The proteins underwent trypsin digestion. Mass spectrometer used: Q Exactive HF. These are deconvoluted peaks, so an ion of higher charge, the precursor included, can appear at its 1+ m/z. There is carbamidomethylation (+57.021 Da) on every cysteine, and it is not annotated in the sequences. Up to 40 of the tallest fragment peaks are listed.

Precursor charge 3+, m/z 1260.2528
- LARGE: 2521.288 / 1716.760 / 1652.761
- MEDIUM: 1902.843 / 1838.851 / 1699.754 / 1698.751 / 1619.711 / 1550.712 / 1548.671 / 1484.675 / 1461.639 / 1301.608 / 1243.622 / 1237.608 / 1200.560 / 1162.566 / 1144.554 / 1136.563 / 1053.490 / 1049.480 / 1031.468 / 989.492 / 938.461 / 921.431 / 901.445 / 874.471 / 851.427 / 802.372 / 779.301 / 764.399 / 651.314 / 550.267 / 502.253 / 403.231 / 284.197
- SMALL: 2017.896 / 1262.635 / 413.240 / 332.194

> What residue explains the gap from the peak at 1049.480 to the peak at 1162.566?
They sit 113.086 apart, and that matches leucine or isoleucine (L/I) (residue mass 113.084).

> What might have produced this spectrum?
GILEYTEDQIVSSDIVNWPASCTFDSSLTM(ox)AQGK - 99%

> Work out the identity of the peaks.
284.197: b3, 332.194: y3, 403.231: y4, 413.240: b4, 550.267: y5, 651.314: y6, 764.399: y7, 851.427: y8, 938.461: y9, 989.492: y10-CH4SO, 1031.468: b9-H2O, 1049.480: b9, 1053.490: y10, 1136.563: y11-CH4SO, 1144.554: b10-H2O, 1162.566: b10, 1200.560: y11, 1237.608: y12-CH4SO, 1243.622: b11-H2O, 1301.608: y12, 1461.639: y13, 1484.675: y14-CH4SO, 1548.671: y14, 1619.711: y15, 1652.761: y16-CH4SO, 1698.751: y16-H2O, 1716.760: y16, 1838.851: y17-CH4SO, 1902.843: y17

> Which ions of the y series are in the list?
y3, y4, y5, y6, y7, y8, y9, y10, y11, y12, y13, y14, y15, y16 and y17.

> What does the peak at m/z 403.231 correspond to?
The annotation at m/z 403.231 is y4, which stands for the last 4 residues (AQGK), charge 1+.

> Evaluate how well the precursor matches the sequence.
The m/z calculates to 1260.2536, so the error is -0.6 ppm.

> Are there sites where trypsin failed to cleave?
None were missed.